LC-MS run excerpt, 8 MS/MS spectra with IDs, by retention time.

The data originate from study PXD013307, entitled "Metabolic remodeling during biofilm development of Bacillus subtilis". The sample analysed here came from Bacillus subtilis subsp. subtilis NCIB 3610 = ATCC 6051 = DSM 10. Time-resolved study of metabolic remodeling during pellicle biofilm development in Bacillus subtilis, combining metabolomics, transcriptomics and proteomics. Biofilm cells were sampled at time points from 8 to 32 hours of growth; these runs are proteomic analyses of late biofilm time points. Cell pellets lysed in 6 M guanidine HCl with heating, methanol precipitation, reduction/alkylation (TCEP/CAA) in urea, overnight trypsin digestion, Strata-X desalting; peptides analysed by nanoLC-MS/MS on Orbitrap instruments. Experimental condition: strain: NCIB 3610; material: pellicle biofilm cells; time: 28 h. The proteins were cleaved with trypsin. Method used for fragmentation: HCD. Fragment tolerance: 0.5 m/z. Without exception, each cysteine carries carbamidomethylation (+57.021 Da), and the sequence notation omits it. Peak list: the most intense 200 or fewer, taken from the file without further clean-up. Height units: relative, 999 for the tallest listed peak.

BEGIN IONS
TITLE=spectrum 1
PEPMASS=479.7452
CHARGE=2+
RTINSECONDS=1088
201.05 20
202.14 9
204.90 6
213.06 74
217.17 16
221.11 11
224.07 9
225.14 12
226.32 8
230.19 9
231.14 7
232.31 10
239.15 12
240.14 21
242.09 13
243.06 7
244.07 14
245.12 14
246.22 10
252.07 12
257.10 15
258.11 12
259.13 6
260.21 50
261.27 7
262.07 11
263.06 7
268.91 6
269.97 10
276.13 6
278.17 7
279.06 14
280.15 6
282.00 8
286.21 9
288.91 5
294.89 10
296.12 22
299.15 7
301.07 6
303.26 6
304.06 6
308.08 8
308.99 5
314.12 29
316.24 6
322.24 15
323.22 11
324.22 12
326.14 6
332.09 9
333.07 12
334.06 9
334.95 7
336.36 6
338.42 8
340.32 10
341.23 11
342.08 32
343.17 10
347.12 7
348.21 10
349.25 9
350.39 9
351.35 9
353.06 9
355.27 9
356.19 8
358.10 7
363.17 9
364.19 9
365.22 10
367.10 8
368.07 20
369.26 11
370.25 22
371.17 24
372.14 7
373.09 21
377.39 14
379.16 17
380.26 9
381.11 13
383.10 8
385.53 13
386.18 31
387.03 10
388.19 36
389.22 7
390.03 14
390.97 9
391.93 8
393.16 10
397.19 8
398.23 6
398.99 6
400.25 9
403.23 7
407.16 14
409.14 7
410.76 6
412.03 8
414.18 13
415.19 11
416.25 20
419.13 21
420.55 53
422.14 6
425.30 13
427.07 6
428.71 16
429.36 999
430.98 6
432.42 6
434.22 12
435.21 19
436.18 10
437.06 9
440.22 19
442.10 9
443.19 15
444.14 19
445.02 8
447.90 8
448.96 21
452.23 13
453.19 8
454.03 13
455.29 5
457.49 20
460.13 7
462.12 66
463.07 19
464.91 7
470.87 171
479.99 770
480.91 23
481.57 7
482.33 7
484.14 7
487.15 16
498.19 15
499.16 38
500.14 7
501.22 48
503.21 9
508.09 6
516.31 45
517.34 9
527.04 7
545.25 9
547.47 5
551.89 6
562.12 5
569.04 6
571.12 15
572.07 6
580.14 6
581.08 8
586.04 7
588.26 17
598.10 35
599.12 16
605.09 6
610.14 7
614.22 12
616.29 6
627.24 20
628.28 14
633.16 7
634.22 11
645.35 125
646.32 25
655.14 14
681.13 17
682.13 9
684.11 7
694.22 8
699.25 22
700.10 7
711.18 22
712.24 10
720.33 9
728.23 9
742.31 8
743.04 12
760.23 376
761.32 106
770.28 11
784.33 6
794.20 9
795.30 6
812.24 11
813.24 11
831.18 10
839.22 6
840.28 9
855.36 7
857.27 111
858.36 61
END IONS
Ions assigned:
y2 +LK	260.21
y3 +Q	388.19
y4 +Q	516.31
y5 +E	645.35
y6 +D	760.23
y7 +P	857.27
y7^2	429.36
b3 +TPD	314.12
b6 +EQQ	699.25
y3-18	370.25
y3-17	371.17
y5-18	627.24
b3-18	296.12
precursor-18^2	470.87
y3-17 isotope	372.14
y3 isotope	389.22
y4 isotope	517.34
y5 isotope	646.32
b6 isotope	700.10
y6 isotope	761.32
y7 isotope	858.36
Match: TPDEQQLK (prob. 0.99)
Intensity explained: 44%

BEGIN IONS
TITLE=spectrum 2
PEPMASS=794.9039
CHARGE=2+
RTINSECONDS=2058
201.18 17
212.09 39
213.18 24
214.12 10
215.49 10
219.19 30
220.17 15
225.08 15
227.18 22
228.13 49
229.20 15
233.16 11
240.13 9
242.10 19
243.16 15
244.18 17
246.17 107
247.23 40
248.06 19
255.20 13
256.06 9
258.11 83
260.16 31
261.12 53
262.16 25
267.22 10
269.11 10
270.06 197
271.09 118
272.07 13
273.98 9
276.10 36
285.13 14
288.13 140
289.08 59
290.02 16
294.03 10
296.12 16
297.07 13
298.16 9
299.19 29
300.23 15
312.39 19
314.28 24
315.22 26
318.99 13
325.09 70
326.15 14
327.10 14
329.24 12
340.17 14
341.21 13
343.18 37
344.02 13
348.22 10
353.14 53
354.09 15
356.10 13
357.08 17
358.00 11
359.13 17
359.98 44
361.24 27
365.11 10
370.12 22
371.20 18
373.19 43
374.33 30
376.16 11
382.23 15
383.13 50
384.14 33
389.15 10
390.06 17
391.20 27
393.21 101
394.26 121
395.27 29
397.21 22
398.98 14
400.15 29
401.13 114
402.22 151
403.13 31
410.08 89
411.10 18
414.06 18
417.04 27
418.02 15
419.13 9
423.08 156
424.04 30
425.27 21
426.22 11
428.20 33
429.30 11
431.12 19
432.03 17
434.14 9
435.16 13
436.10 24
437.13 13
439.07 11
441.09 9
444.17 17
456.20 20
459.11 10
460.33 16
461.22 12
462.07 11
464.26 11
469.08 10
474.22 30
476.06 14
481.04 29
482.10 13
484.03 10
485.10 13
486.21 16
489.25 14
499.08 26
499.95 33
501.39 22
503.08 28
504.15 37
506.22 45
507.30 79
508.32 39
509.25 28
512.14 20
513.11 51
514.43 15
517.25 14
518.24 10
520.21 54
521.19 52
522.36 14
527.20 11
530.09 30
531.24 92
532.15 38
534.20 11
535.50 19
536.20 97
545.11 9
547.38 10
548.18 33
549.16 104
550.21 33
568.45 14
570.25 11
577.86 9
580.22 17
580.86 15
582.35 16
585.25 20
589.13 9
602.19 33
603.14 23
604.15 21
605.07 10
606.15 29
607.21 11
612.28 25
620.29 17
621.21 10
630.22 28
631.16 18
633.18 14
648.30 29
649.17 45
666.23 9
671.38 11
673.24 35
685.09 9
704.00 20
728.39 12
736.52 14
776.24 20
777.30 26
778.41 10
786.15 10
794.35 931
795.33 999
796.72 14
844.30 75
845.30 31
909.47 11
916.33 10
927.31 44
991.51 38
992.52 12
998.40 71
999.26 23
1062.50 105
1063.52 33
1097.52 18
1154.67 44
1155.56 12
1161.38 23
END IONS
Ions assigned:
y2 +VK	246.17
y3 +I	359.13
y4 +D	474.22
y5 +Q	602.19
y6 +A	673.24
y8 +GN	844.30
y8^2	423.08
y9 +M(ox)	991.51
y10 +A	1062.50
b2 +EA	201.18
b3 +G	258.11
b5 +LG	428.20
b6 +V	527.20
b10	916.33
y2-18	228.13
b3-18	240.13
b4-18	353.14
b5-18	410.08
b7-18	580.22
b12-18	1097.52
a4	343.18
a5	400.15
b4-18 isotope	354.09
b5-18 isotope	411.10
b5 isotope	429.30
y8 isotope	845.30
y9 isotope	992.52
y10 isotope	1063.52
Match: EAGLGVAM(ox)GNAQDIVK (prob. 0.98)
Intensity explained: 15%

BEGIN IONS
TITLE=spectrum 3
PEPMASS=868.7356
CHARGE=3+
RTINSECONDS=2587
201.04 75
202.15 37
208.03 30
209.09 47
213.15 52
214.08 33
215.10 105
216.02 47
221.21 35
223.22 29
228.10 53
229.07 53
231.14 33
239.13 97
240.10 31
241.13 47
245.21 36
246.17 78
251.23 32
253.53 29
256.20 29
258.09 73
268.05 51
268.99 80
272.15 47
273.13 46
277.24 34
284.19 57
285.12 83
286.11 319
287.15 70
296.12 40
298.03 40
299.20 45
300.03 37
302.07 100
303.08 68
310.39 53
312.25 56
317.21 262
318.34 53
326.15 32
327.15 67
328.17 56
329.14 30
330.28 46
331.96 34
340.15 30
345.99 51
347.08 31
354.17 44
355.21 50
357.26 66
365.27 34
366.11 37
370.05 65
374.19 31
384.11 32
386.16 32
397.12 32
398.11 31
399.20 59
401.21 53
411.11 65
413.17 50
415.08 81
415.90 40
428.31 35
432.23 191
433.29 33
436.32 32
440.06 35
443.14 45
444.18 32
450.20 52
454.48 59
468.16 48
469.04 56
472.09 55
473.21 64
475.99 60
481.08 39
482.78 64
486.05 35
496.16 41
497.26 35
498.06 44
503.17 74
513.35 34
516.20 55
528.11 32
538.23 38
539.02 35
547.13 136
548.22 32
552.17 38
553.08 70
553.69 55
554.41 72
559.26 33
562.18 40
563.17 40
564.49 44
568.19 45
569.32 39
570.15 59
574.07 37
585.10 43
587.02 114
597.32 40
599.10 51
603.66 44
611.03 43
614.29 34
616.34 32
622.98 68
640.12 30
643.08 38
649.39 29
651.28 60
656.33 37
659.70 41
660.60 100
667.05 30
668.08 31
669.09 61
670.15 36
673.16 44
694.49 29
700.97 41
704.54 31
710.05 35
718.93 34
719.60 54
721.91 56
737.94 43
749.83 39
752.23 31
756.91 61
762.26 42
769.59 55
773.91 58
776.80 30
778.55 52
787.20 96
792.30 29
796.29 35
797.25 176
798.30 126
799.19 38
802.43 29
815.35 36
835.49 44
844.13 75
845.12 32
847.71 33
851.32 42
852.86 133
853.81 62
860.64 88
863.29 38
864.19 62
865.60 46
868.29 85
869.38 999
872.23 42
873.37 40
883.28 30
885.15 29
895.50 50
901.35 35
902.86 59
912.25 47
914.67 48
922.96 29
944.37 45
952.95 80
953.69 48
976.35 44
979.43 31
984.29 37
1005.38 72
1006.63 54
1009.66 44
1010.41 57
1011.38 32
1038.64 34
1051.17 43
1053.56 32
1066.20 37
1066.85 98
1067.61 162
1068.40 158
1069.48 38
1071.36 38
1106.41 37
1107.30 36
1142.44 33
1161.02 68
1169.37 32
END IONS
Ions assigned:
y2 +AR	246.17
y3 +A	317.21
y4 +D	432.23
y5 +D	547.13
y6 +L	660.60
y7 +H	797.25
y9 +HA	1005.38
y10 +T	1106.41
y15^2	852.86
y18^2 +LTV	1009.66
y19^2 +D	1066.85
b3 +DGL	286.11
b5 +WD	587.02
y14^2 or b21^3	787.20
y4 isotope	433.29
y5 isotope	548.22
Match: DGLWDLTVMHTNDTHAHLDDAAR (prob. 0.99)
Intensity explained: 16%

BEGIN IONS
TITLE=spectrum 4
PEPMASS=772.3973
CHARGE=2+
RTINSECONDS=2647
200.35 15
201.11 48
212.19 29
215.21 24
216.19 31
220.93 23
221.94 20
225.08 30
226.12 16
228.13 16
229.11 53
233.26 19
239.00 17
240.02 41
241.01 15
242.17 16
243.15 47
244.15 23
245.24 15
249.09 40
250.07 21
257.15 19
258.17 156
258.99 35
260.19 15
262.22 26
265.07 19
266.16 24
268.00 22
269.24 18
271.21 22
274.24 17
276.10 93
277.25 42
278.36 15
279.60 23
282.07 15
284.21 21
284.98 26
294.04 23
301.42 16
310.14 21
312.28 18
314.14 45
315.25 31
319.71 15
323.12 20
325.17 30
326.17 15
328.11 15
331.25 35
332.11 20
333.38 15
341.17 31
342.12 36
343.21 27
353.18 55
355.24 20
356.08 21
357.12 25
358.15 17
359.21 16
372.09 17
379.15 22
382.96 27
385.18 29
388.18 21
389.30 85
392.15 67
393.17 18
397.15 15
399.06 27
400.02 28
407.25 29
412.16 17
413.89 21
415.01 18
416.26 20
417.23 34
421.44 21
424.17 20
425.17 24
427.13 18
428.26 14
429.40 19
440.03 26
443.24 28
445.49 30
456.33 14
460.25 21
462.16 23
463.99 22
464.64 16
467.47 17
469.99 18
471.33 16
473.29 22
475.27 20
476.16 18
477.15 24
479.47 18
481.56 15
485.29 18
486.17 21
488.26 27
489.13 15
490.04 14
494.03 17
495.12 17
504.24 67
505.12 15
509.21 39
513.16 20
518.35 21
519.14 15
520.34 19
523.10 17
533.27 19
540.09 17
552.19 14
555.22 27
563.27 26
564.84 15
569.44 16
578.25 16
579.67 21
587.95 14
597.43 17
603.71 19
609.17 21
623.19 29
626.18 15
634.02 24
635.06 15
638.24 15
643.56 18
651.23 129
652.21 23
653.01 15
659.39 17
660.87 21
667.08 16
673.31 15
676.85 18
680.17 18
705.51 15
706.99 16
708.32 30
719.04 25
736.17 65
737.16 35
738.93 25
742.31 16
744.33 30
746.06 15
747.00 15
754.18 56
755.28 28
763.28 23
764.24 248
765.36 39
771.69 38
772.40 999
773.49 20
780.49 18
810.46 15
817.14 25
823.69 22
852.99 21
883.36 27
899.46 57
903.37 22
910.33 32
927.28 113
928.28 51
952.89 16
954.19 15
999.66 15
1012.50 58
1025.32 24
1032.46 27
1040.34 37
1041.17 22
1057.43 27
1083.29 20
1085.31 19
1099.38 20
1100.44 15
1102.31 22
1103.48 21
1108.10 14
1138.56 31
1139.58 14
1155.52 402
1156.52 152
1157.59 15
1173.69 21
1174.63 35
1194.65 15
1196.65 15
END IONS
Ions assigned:
y2 +EK	276.10
y3 +L	389.30
y4 +D	504.24
b3 +RME	417.23
b4 +A	488.26
b5 +Y	651.23
b6 +L	764.24
b7 +Y	927.28
b8 +L	1040.34
b9 +D	1155.52
y2-18	258.17
b7-17	910.33
a8	1012.50
y4 isotope	505.12
b5 isotope	652.21
b6 isotope	765.36
b7 isotope	928.28
b8 isotope	1041.17
b9 isotope	1156.52
Match: RMEAYLYLDLEK (prob. 0.99)
Intensity explained: 26%

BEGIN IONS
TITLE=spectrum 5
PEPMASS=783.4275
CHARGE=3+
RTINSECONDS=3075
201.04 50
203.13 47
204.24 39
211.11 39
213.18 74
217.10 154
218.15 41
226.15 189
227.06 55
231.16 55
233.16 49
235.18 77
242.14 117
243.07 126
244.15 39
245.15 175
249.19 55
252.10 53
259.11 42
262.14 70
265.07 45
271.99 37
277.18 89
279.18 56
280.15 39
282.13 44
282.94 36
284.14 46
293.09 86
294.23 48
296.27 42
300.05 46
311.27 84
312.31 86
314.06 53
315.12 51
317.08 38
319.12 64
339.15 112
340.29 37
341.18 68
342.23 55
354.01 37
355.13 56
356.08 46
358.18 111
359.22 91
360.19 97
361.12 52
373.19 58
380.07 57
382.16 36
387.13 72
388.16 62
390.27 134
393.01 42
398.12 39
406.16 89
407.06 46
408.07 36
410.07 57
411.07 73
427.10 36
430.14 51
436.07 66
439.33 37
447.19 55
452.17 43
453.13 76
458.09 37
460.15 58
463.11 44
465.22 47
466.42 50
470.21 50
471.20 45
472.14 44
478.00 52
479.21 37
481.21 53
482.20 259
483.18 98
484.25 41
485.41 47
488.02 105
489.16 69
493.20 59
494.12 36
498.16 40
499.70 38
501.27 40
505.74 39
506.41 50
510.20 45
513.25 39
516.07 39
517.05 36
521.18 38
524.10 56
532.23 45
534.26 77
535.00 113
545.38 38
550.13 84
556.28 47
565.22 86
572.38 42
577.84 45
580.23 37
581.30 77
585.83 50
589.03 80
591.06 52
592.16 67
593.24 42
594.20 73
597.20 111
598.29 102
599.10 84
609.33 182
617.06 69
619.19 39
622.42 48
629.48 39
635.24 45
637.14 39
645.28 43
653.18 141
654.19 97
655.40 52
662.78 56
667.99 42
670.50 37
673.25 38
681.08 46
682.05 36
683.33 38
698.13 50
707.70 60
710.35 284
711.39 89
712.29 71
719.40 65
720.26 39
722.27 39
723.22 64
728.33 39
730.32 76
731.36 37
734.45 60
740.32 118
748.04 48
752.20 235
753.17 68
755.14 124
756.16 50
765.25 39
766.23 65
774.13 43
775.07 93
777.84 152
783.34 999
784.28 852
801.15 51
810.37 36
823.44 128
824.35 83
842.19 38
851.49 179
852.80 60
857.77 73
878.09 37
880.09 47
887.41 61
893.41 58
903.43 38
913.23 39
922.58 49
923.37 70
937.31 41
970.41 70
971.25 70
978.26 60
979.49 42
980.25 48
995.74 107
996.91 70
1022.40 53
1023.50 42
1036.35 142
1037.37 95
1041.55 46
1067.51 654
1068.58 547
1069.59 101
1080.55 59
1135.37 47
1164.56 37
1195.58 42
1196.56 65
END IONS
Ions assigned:
y4	482.20
y5 +D	597.20
y6 +I	710.35
y7 +I	823.44
y8 +F	970.41
y9 +P	1067.51
y10 +K	1195.58
y12^2 +EL	719.40
y16^2	995.74
b5	635.24
b6-18	730.32
b7-18	893.41
b8-18	1022.40
y4 isotope	483.18
y6 isotope	711.39
y7 isotope	824.35
b8-18 isotope	1023.50
y9 isotope	1068.58
Match: ETKFELYELKPFIIDAVHR (prob. 0.99)
Intensity explained: 18%

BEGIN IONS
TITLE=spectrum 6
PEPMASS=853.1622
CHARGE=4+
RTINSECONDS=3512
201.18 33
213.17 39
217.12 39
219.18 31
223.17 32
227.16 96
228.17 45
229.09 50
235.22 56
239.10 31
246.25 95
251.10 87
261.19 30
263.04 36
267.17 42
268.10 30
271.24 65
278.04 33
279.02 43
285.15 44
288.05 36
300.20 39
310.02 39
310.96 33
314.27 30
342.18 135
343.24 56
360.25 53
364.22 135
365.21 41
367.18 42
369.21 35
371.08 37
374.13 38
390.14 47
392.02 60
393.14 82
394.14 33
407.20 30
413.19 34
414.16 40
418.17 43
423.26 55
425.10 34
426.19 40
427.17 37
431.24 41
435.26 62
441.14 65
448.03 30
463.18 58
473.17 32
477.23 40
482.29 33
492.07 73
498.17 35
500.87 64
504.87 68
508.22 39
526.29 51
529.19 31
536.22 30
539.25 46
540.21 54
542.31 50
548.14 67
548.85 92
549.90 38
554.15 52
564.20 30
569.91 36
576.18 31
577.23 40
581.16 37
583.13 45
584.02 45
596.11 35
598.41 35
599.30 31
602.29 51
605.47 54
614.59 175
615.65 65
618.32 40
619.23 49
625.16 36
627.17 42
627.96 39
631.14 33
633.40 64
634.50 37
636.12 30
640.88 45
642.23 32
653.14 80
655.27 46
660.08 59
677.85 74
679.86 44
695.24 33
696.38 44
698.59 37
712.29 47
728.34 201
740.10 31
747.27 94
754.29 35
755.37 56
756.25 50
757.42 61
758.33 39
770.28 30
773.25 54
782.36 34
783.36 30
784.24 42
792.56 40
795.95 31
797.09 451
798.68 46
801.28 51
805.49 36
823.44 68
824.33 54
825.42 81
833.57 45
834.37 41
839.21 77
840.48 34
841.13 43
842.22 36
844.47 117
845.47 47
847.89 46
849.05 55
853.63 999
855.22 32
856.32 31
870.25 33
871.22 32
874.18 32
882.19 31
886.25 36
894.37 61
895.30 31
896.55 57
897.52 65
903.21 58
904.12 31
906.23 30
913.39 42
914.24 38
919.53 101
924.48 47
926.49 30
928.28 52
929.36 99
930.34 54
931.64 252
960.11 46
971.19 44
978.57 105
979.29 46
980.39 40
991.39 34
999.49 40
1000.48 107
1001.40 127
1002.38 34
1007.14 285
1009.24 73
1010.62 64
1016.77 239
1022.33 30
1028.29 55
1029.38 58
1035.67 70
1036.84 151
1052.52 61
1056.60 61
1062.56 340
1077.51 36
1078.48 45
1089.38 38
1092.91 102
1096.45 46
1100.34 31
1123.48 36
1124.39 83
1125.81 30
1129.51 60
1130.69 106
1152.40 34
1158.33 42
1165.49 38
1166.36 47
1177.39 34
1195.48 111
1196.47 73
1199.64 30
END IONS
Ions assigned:
y2 +VK	246.25
y3 +F	393.14
y4 +D	508.22
y5 +F	655.27
y6 +E	784.24
y7 +E	913.39
y9 +HD	1165.49
y13^2	823.44
b2 +LI	227.16
b3 +H	364.22
b4 +L	477.23
b5 +R	633.40
b12^2	728.34
y15^2 or y23^3	978.57
b3 isotope	365.21
Match: LIHLRPDYSMIDYFHELTHDEEFDFVK (prob. 0.99)
Intensity explained: 9%

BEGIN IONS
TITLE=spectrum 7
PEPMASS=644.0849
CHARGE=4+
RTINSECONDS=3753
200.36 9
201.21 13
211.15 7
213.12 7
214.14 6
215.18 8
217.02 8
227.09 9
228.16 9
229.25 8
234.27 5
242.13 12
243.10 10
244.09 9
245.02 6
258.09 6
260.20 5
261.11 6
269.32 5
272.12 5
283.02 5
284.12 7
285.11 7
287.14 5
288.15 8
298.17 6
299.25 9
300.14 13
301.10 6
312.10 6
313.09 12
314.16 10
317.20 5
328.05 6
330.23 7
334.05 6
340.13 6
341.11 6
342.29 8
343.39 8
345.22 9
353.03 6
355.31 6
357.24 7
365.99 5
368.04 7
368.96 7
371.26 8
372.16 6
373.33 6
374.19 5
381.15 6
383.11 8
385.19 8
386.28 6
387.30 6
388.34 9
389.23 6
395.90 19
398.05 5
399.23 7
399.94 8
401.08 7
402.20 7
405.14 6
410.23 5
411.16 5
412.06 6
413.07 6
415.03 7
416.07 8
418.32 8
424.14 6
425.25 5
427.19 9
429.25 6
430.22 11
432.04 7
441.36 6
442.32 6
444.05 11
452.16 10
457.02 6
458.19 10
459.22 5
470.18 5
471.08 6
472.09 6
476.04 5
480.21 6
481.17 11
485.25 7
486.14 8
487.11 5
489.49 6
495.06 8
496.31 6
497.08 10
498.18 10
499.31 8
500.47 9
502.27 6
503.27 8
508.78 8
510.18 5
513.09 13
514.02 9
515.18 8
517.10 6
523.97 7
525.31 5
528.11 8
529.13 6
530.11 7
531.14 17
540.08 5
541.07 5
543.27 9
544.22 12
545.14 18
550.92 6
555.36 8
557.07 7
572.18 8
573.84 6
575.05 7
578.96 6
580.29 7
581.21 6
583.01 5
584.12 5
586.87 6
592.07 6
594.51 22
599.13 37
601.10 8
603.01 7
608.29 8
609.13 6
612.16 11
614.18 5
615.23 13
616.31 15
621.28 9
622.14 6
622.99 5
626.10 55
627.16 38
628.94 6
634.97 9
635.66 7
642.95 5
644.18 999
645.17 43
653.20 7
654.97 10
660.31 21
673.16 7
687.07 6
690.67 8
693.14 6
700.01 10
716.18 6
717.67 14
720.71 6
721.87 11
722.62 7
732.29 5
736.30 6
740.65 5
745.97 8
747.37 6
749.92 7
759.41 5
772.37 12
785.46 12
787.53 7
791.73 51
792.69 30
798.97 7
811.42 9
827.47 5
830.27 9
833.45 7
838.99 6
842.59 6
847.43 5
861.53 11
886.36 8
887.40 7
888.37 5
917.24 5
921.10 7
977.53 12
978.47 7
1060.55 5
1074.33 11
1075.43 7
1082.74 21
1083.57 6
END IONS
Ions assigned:
y3 +RDK	418.32
y5 +LE	660.31
y7 +WM	977.53
y17^2	1082.74
b4	410.23
y7 isotope	978.47
Match: AQPISFAHHLLAYFWMLERDK (prob. 0.99)
Intensity explained: 3%

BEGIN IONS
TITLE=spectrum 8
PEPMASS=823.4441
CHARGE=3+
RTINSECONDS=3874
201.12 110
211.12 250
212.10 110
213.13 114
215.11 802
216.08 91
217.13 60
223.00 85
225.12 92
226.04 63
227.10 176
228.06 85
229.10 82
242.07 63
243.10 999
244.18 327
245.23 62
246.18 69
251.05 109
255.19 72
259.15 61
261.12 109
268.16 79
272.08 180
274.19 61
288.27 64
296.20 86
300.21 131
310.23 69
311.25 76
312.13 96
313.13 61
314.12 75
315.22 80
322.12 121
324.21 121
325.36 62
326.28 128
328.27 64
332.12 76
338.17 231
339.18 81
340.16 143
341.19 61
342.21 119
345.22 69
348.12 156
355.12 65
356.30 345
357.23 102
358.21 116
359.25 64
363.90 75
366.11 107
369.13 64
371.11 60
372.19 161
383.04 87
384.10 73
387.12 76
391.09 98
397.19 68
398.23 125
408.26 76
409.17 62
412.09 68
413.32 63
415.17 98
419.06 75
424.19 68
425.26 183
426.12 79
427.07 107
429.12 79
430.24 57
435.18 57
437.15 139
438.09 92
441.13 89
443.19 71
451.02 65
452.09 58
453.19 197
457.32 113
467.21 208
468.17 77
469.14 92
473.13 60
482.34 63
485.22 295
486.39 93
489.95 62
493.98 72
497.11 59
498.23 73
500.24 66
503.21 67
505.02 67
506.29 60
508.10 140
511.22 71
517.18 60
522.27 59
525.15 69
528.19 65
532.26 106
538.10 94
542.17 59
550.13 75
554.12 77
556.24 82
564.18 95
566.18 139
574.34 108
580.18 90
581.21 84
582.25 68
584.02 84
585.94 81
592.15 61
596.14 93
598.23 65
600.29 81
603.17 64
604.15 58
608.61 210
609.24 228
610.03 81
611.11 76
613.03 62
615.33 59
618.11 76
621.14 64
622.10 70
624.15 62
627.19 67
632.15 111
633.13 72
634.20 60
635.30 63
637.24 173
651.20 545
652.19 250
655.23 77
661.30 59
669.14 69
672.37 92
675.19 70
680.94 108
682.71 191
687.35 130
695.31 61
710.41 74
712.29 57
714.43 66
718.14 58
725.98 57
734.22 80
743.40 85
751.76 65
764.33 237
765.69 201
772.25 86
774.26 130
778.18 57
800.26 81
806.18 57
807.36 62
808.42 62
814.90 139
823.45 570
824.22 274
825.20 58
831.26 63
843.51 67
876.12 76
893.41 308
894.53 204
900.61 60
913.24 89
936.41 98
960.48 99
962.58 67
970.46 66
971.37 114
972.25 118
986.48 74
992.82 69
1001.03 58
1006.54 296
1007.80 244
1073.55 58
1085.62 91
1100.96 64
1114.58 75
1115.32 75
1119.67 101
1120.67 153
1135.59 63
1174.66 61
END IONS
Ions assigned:
y3 +HIR	425.26
y5 +PE	651.20
y6 +L	764.33
y7 +E	893.41
y8 +I	1006.54
y9 +I	1119.67
b2 +EI	243.10
b3 +I	356.30
b4 +E	485.22
b5 +L	598.23
b2-18	225.12
b3-18	338.17
b4-18	467.21
a2	215.11
b3 isotope	357.23
b4-18 isotope	468.17
b4 isotope	486.39
y5 isotope	652.19
y7 isotope	894.53
Match: EIIELADSYAFPIIELPEHIR (prob. 0.99)
Intensity explained: 24%